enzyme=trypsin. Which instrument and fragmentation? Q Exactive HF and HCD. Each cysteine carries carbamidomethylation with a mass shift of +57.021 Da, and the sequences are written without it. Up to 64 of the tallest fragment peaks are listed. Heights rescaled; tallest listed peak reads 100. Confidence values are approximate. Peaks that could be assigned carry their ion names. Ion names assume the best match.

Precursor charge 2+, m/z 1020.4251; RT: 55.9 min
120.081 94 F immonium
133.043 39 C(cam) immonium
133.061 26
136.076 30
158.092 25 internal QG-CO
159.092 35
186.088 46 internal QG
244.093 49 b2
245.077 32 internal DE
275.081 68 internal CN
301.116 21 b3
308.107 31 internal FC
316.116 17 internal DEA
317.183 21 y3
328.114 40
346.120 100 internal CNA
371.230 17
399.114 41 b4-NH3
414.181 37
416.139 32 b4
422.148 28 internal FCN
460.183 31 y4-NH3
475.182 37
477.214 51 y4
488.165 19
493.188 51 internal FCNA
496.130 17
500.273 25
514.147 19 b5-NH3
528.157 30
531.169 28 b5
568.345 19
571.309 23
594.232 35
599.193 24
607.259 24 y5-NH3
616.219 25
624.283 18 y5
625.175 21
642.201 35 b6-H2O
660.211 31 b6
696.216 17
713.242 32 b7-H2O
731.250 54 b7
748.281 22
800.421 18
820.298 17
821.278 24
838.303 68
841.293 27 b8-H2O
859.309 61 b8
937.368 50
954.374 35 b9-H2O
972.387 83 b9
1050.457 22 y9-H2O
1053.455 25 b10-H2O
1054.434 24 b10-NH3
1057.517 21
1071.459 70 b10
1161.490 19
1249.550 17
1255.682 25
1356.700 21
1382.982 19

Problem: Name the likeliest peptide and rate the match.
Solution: DQGDDEAQLVDETFCNAL
Probability: 99%
Runners-up: -